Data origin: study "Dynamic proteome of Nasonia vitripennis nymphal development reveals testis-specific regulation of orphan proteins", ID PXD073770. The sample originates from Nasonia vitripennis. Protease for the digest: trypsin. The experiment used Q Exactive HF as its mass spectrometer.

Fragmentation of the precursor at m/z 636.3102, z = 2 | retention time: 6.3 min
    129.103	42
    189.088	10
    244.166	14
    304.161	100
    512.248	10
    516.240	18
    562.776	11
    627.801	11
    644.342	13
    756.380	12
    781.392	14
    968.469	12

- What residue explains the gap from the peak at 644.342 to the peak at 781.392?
  The peaks are 137.050 apart, matching histidine (H) with residue mass 137.059.

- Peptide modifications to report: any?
  No, none to report.

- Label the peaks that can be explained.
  {"y2": 304.161, "y4": 516.240, "y5": 644.342, "y6": 781.392, "y8++": 512.248, "y9++": 562.776, "b6": 756.380, "b8": 968.469, "precursor-NH3++": 627.801}

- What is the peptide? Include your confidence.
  {"FTNQHKPDER": "99%"}

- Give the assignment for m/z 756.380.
  Ion b6 is the peak at m/z 756.380: the first 6 residues (FTNQHK), charge 1+.